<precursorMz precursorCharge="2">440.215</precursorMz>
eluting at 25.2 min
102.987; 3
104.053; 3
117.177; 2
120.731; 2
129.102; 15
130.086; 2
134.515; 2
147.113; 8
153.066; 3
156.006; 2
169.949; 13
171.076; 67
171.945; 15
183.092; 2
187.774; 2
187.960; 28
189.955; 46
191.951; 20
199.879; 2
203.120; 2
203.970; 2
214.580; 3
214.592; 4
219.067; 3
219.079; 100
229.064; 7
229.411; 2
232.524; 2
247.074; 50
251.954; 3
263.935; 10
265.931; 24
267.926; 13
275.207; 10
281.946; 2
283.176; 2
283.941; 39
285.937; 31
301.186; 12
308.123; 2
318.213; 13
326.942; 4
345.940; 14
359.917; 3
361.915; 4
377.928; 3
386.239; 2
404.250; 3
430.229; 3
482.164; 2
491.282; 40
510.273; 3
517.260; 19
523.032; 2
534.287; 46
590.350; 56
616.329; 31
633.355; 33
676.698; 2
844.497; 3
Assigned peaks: 147.113 = y1 | 318.213 = y2 | 534.287 = y4 | 633.355 = y5 | 247.074 = b2 | 129.102 = y1-H2O | 130.086 = y1-NH3 | 301.186 = y2-NH3 | 430.229 = y3-NH3 | 517.260 = y4-NH3 | 616.329 = y5-NH3 | 229.064 = b2-H2O | 219.079 = a2 | 104.053 = immonium M
Candidate: DMVSEK[Carbamyl]K
Probability: 0.85
Lower-ranked matches: nothing close
Intensity explained: 41%
Bond coverage: 4 of 6
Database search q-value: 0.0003
Protein: Nebulin (Neb, A0A571BF58)
Residues: 5948-5954

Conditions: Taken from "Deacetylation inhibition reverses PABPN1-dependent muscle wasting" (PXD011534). Biological source: Mus musculus. Conditions of this sample: genotype: PABPN1 knockdown (shRNA); extract: acetyl-lysine peptide enrichment. Proteins were cut into peptides with trypsin. The data come from Q Exactive.